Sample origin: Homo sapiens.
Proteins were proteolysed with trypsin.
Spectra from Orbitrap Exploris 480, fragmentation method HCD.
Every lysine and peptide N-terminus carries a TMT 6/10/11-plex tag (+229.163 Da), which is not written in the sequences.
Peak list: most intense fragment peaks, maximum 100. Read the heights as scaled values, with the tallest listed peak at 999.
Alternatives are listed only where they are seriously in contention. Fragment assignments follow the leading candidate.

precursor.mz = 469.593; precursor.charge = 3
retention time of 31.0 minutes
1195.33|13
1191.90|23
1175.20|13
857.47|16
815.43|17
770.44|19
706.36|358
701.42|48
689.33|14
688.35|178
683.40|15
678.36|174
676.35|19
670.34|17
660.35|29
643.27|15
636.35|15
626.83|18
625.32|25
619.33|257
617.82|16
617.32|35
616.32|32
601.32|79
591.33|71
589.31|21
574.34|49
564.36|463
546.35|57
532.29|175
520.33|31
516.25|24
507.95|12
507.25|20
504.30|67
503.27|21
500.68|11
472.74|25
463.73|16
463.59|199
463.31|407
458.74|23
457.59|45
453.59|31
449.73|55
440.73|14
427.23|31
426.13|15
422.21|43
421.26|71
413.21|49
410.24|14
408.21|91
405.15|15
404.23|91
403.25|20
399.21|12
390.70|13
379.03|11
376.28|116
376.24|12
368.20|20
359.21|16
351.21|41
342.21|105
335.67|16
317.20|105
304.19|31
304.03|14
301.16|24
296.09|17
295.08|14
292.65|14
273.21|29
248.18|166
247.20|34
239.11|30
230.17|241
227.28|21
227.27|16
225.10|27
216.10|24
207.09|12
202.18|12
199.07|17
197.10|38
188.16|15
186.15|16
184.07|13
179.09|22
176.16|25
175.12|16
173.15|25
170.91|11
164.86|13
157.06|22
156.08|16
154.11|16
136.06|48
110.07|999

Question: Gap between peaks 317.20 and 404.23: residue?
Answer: The residue matching the gap of 87.03 is serine (S), residue mass 87.03.

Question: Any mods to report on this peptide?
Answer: No, nothing to report.

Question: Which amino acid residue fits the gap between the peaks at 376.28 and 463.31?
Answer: gap=87.03; residue=serine (S); residue mass=87.03

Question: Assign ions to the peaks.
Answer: y1 +K at 376.28 | y2 +S at 463.31 | y3 +T at 564.36 | y4 +H at 701.42 | y4 2+ at 351.21 | b1 +S at 317.20 | b2 +S at 404.23 | b3 +Q at 532.29 | b4 +S at 619.33 | b5 +S at 706.36 | b6 2+ +H at 422.21 | b7 2+ +T at 472.74 | b8 2+ +S at 516.25 | y3-H2O at 546.35 | y4-H2O at 683.40 | y4-H2O 2+ at 342.21 | y5-H2O at 770.44 | y6-H2O at 857.47 | b4-H2O at 601.32 | b5-H2O at 688.35 | b5-NH3 at 689.33 | b6-H2O 2+ at 413.21 | b7-H2O 2+ at 463.73 | b8-H2O 2+ at 507.25 | a2 at 376.24 | a3 at 504.30 | a4 at 591.33 | a5 at 678.36 | prec-H2O 3+ at 463.59 | internal SH-CO at 197.10 | internal SH-H2O at 207.09 | internal SQ at 216.10 | internal SH at 225.10 | internal HT at 239.11 | H immonium at 110.07 | tag ion at 230.17

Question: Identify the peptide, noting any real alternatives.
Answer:
* SSQSSHTSK 99%

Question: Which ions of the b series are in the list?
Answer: b1, b2, b3, b4, b5, b6, b7 and b8.